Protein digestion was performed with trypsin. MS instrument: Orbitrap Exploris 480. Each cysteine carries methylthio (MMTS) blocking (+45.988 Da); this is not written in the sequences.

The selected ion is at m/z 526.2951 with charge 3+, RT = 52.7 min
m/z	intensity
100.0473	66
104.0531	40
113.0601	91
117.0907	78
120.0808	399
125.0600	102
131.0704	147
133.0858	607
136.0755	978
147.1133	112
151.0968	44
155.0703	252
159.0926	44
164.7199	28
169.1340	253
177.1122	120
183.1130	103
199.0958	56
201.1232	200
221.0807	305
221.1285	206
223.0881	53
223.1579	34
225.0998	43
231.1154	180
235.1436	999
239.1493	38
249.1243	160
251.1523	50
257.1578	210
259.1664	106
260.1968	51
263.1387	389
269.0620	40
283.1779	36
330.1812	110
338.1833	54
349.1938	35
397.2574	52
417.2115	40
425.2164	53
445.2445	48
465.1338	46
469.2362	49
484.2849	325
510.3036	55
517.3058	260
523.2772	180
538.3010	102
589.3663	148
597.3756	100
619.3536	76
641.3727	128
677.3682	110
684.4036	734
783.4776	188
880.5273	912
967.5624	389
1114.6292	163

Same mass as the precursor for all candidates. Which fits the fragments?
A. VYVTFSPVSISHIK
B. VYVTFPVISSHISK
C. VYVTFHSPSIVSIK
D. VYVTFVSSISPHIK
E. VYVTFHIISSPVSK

Pick A, VYVTFSPVSISHIK. Match counts for b and y ions: 11 for A, 5 for B, 6 for C, 7 for D and 6 for E.

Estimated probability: 99%
Matched peaks: 147.1133: y1; 260.1968: y2; 397.2574: y3; 484.2849: y4; 597.3756: y5; 684.4036: y6; 783.4776: y7; 880.5273: y8; 967.5624: y9; 1114.6292: y10; 263.1387: b2; 445.2445: b4-H2O; 235.1436: a2; 183.1130: int(VT-H2O); 201.1232: int(VT); 221.1285: int(TF-CO); 223.1579: int(HI-CO); 225.0998: int(SH); 231.1154: int(TF-H2O); 249.1243: int(TF); 251.1523: int(HI); 338.1833: int(ISH); 425.2164: int(SISH); 120.0808: imm. F; 136.0755: imm. Y